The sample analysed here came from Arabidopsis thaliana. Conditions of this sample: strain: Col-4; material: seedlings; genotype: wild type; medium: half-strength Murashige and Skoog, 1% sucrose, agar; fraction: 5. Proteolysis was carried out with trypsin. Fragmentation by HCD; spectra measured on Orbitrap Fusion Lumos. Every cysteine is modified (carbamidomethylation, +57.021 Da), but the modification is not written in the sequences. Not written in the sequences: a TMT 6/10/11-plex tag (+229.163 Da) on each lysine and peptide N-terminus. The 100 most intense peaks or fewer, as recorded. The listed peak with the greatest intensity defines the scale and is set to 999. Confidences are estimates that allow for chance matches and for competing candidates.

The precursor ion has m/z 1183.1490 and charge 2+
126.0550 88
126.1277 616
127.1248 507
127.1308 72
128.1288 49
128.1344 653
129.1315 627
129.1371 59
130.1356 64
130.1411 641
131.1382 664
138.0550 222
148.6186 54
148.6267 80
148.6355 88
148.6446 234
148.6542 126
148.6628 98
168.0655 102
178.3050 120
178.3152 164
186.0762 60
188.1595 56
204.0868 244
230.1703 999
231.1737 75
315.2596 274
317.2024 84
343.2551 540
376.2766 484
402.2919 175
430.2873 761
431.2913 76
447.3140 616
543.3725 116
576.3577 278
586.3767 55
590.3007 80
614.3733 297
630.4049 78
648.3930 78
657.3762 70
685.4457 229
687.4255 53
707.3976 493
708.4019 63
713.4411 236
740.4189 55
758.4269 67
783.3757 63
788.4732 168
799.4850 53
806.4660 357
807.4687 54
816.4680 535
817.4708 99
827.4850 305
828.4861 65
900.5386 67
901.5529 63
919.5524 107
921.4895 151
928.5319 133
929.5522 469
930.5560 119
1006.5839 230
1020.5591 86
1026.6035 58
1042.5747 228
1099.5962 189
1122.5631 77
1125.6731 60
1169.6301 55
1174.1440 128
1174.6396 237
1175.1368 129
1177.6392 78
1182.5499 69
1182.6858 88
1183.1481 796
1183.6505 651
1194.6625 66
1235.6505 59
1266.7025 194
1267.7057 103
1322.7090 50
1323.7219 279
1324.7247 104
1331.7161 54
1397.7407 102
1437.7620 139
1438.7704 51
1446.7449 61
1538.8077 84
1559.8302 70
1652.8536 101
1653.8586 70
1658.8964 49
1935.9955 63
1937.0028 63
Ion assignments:
* 376.2766 = y1
* 447.3140 = y2
* 576.3577 = y3
* 707.3976 = y4
* 806.4660 = y5
* 919.5524 = y6
* 1006.5839 = y7
* 1266.7025 = y9
* 1323.7219 = y10
* 1437.7620 = y11
* 1538.8077 = y12
* 1652.8536 = y13
* 1935.9955 = y16
* 343.2551 = b1
* 430.2873 = b2
* 614.3733 = b4
* 713.4411 = b5
* 827.4850 = b6
* 928.5319 = b7
* 1042.5747 = b8
* 1099.5962 = b9
* 1446.7449 = b12
* 1559.8302 = b13
* 1658.8964 = b14
* 315.2596 = a1
* 402.2919 = a2
* 586.3767 = a4
* 685.4457 = a5
* 799.4850 = a6
* 900.5386 = a7
* 1174.1440 = precursor-H2O++
* 1174.6396 = precursor-NH3++
* 1183.1481 = precursor++
* 230.1703 = tag ion
* 126.1277 = reporter
* 127.1248 = reporter
* 127.1308 = reporter
* 128.1288 = reporter
* 128.1344 = reporter
* 129.1315 = reporter
* 129.1371 = reporter
* 130.1356 = reporter
* 130.1411 = reporter
* 131.1382 = reporter
* 231.1737 = tag ion iso1
* 431.2913 = b2 iso1
* 708.4019 = y4 iso1
* 807.4687 = y5 iso1
* 828.4861 = b6 iso1
* 1175.1368 = precursor-NH3++ iso1
* 1183.6505 = precursor++ iso1
* 1267.7057 = y9 iso1
* 1324.7247 = y10 iso1
* 1438.7704 = y11 iso1
* 1653.8586 = y13 iso1
* 1937.0028 = y16 iso1
Candidate sequences:
#1 LSPSVNTNGPYSLVMEAK | 0.99
Modifications: only the fixed ones
Calculated monoisotopic mass: 2364.2765 Da
Precursor error: +2.9 ppm
Matched intensity: 75%
Cleavages seen: 15 of 17
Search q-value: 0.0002
Taxon: Arabidopsis thaliana
Observed mass: 2364.283 Da
Order taken from the database: P3-S4, P10-Y11